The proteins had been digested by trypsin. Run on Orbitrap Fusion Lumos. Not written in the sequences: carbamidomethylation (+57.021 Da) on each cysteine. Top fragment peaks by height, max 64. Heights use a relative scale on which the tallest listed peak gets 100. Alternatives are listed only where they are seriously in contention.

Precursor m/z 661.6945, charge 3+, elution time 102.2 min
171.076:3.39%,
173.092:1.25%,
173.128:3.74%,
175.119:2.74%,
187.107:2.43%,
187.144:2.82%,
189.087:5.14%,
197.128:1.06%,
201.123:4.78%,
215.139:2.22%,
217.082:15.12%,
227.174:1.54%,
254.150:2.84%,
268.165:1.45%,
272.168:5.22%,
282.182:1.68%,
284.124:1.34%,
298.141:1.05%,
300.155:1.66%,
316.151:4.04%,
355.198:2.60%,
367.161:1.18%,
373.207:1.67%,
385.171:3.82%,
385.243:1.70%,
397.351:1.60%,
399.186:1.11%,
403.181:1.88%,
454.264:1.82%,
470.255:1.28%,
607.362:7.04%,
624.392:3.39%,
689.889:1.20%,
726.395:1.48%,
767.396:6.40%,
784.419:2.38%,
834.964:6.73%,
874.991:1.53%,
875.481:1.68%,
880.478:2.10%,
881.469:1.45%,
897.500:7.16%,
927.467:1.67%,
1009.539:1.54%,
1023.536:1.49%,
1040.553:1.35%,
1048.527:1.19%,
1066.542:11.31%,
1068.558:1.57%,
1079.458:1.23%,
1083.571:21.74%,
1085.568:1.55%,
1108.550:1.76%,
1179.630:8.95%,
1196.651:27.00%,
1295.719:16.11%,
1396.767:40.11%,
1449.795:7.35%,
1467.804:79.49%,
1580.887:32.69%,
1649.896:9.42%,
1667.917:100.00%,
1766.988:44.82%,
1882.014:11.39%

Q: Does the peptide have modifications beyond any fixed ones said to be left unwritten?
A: The answer is no.

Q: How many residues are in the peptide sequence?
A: Its length is 18 residues.

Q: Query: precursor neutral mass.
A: In daltons, 1982.062, from (m/z − 1.00728) × 3.

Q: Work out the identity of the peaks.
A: 173.092 [int(AT)]; 173.128 [int(SL-28)]; 175.119 [y1]; 187.107 [int(VS)]; 189.087 [a2]; 197.128 [int(PV)]; 201.123 [int(SL)]; 217.082 [b2]; 272.168 [y2]; 298.141 [b3-18]; 300.155 [int(LGE)]; 316.151 [b3]; 373.207 [int(SLAT)]; 385.171 [b4-18]; 385.243 [int(LATV)]; 403.181 [b4]; 607.362 [y5-17]; 624.392 [y5]; 689.889 [y12-18^2]; 767.396 [y6-17]; 784.419 [y6]; 874.991 [y16-18^2]; 875.481 [y16-17^2]; 880.478 [y7-17]; 897.500 [y7]; 1066.542 [y9-17]; 1068.558 [b11-18]; 1083.571 [y9]; 1179.630 [y10-17]; 1196.651 [y10]; 1295.719 [y11]; 1396.767 [y12]; 1449.795 [y13-18]; 1467.804 [y13]; 1580.887 [y14]; 1649.896 [y15-18]; 1667.917 [y15]; 1766.988 [y16]; 1882.014 [y17]

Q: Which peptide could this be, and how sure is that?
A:
  TDVSLATVLGELCPVRPR (prob. 0.99)

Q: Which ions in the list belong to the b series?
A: b2, b3 and b4.

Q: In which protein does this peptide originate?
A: Cilia- and flagella-associated protein 61 N-terminal domain-containing protein (g.27482, A0A1B6FN19, Cuerna arida), residues 681 to 698 (other genes whose proteins hold it: 1).

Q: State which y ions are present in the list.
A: y1, y2, y5, y6, y7, y9, y10, y11, y12, y13, y14, y15, y16 and y17.

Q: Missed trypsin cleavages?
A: None present.